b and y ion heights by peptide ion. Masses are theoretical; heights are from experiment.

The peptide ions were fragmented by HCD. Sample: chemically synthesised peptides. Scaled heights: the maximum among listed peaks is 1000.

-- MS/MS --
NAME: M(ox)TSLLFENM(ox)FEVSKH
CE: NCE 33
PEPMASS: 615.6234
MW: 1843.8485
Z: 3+
m/z;height;annotation
156.077;1000;y1
249.090;450;b2
336.122;50;b3
371.204;240;y3
373.695;30;y6^2+
447.213;60;y7^2+
449.206;50;b4
470.272;180;y4
504.234;110;y8^2+
562.291;60;b5
568.756;100;y9^2+
599.315;190;y5
642.290;290;y10^2+
698.832;220;y11^2+
709.359;30;b6
746.383;250;y6
755.374;80;y12^2+
798.890;90;y13^2+
838.401;10;b7
849.414;10;y14^2+
893.419;60;y7
952.444;20;b8
1007.461;90;y8
1136.504;80;y9
1283.573;60;y10
1396.657;10;y11

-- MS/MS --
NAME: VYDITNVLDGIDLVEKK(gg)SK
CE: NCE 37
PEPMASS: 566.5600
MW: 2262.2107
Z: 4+
m/z;height;annotation
147.113;310;y1
234.145;160;y2
263.139;150;b2
378.166;570;b3
473.290;180;y7^2+
476.283;390;y3
491.250;80;b4
530.803;310;y8^2+
587.346;210;y9^2+
592.298;160;b5
604.378;400;y4
615.856;560;y10^2+
673.370;1000;y11^2+
706.341;330;b6
729.912;400;y12^2+
733.420;760;y5
805.409;200;b7
832.489;680;y6
945.573;260;y7
1060.600;620;y8
1345.732;100;y11

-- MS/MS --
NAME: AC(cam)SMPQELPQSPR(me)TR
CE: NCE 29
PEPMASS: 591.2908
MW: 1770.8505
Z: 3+
m/z;height;annotation
232.075;100;b2
319.107;130;b3
428.243;40;y7^2+
484.785;40;y8^2+
549.307;40;y9^2+
613.336;50;y10^2+
661.862;1000;y11^2+
727.383;100;y12^2+
770.899;480;y13^2+
850.914;10;y14^2+
855.480;30;y7

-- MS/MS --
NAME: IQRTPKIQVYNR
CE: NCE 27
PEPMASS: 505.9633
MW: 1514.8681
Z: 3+
m/z;height;annotation
175.119;100;y1
226.616;20;y3^2+
242.150;170;b2
250.153;30;b4^2+
289.162;80;y2
298.679;20;b5^2+
340.180;60;y5^2+
362.727;330;b6^2+
396.722;140;y6^2+
398.251;50;b3
419.269;550;b7^2+
452.225;470;y3
483.298;280;b8^2+
499.299;130;b4
509.296;60;y8^2+
532.832;120;b9^2+
551.294;850;y4
559.819;50;y9^2+
614.364;70;b10^2+
637.870;150;y10^2+
671.385;50;b11^2+
679.352;1000;y5
701.899;290;y11^2+
724.446;630;b6
792.436;290;y6
837.531;120;b7
920.531;10;y7

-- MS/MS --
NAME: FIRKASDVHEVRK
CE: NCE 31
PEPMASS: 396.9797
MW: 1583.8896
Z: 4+
m/z;height;annotation
147.113;200;y1
201.645;50;y3^2+
209.134;40;b3^2+
235.147;20;b6^3+
261.160;40;b2
266.166;30;y4^2+
273.182;30;b4^2+
303.214;60;y2
308.700;150;b5^2+
334.696;680;y5^2+
352.198;110;b9^3+
384.230;800;y6^2+
395.212;40;b10^3+
402.282;320;y3
409.730;390;b7^2+
417.261;50;b3
441.743;60;y7^2+
442.253;350;y11^3+
459.264;130;b8^2+
479.948;1000;y12^3+
485.259;260;y8^2+
520.778;150;y9^2+
527.793;150;b9^2+
531.325;710;y4
584.825;30;y10^2+
668.384;150;y5
767.452;30;y6
818.452;90;b7

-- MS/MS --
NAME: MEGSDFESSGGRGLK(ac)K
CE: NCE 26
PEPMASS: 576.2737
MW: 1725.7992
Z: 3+
m/z;height;annotation
147.113;10;y1
261.090;140;b2
318.112;20;b3
466.270;30;y9^2+
530.791;40;y10^2+
604.325;70;y11^2+
661.839;70;y12^2+
705.355;70;y13^2+
733.865;1000;y14^2+
798.387;420;y15^2+
931.532;20;y9

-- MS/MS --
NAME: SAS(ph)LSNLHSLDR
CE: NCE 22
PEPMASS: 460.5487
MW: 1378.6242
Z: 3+
m/z;height;annotation
159.076;550;b2
175.119;50;y1
290.146;10;y2
314.164;50;y5^2+
326.075;80;b3
370.706;30;y6^2+
403.230;30;y3
427.728;80;y7^2+
445.692;20;b8^2+
471.244;700;y8^2+
490.262;180;y4
527.786;320;y9^2+
603.264;30;b11^2+
611.285;1000;y10^2+
627.321;90;y5
646.803;30;y11^2+
740.405;20;y6
854.448;10;y7
941.480;10;y8